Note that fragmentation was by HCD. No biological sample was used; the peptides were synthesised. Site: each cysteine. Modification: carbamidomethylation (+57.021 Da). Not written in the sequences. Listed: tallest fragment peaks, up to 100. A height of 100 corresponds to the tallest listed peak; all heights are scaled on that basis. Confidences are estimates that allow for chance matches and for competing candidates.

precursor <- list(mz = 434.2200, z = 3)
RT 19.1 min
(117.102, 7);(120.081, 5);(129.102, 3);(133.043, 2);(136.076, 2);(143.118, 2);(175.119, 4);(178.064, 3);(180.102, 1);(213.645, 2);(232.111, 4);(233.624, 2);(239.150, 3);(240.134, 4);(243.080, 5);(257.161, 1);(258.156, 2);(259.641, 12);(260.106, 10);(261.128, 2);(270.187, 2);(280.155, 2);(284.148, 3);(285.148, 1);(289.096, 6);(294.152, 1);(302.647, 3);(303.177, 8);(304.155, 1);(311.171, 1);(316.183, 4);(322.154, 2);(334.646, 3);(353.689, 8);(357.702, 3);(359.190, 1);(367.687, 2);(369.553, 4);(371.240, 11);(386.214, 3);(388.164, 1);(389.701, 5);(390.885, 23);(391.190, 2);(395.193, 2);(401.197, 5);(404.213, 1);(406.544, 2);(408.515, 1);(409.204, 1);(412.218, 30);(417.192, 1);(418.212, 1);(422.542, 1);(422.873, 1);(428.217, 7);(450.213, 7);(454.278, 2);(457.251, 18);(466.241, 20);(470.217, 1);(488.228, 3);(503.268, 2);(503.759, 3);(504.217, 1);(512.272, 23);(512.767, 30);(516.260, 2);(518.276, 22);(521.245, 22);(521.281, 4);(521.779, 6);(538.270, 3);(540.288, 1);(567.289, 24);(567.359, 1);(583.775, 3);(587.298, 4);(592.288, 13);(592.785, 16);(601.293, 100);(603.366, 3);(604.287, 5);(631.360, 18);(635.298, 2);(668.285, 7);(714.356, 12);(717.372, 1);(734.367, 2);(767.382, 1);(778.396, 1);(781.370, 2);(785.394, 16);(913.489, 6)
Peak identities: 175.12 -> y1 +R | 303.18 -> y2 +Q | 466.24 -> y3 +Y | 233.62 -> y3^2 | 567.29 -> y4 +T | 284.15 -> y4^2 | 714.36 -> y5 +F | 785.39 -> y6 +A | 913.49 -> y7 +K | 457.25 -> y7^2 | 521.28 -> y8^2 +Q | 601.29 -> y9^2 +C | 401.20 -> y9^3 | 260.11 -> b2 +VC | 388.16 -> b3 +Q | 516.26 -> b4 +K | 587.30 -> b5 +A | 294.15 -> b5^2 | 734.37 -> b6 +F | 367.69 -> b6^2 | 418.21 -> b7^2 +T | 767.38 -> y6-H2O | 512.27 -> y8-H2O^2 | 512.77 -> y8-NH3^2 | 592.29 -> y9-H2O^2 | 592.79 -> y9-NH3^2 | 285.15 -> b5-H2O^2 | 409.20 -> b7-H2O^2 | 232.11 -> a2 | 428.22 -> precursor-H2O^3 | 257.16 -> int. QK | 289.10 -> int. CQ | 417.19 -> int. CQK | 488.23 -> int. CQKA | 120.08 -> imm F | 133.04 -> imm C(cam) | 136.08 -> imm Y
Proposed sequence: VCQKAFTYQR (0.99)
Formula: C57H89N17O16S | Theoretical neutral mass: 1299.6394 Da | Intensity explained: 57% | Observed mass: 1299.638 Da | Order taken from the database: none